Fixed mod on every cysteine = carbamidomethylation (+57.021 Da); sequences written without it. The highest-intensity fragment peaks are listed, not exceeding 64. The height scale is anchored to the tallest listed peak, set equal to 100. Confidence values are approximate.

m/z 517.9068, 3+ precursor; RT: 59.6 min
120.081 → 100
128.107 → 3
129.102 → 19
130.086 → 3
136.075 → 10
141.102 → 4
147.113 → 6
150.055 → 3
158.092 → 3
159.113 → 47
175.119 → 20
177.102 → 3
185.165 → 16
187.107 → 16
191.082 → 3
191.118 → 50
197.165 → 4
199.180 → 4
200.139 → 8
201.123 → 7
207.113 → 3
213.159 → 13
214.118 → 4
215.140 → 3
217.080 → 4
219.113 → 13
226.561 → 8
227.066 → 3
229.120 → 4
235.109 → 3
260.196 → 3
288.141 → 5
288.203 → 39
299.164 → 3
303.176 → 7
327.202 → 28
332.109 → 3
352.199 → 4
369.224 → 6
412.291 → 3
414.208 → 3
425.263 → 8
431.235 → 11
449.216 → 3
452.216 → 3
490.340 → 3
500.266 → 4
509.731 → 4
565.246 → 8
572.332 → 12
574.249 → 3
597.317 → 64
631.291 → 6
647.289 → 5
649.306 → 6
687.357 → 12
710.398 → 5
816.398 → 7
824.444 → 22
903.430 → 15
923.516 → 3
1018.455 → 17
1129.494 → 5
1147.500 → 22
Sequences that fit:
  AFSVEDSEDFHLR: secure
Elemental formula: C68H98N18O24
Protein: Diguanylate cyclase (GGDEF) domain-containing protein (Ferpe_0784, H9UBK8)
Organism: Fervidobacterium pennivorans
Observed mass: 1550.699 Da
What each peak is: 175.119 [y1] | 288.203 [y2] | 425.263 [y3] | 572.332 [y4] | 687.357 [y5] | 816.398 [y6] | 903.430 [y7] | 452.216 [y7²⁺] | 1018.455 [y8] | 509.731 [y8²⁺] | 1147.500 [y9] | 574.249 [y9²⁺] | 219.113 [b2] | 158.092 [y1-NH3] | 1129.494 [y9-H2O] | 565.246 [y9-H2O²⁺] | 191.118 [a2] | 159.113 [internal-SV-CO] | 187.107 [internal-SV] | 201.123 [internal-VE-CO] | 207.113 [internal-FS-CO] | 217.080 [internal-SE] | 229.120 [internal-VE] | 235.109 [internal-FS] | 332.109 [internal-EDS] | 120.081 [immonium F]

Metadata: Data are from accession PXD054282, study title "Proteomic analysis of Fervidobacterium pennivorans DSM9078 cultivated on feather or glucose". Organism: Fervidobacterium pennivorans DSM 9078. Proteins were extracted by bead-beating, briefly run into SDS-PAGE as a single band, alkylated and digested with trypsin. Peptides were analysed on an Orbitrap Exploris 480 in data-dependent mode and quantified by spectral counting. Conditions of this sample: strain: DSM 9078; genome: CP003260. The sample was digested using trypsin. Recorded on Orbitrap Exploris 480.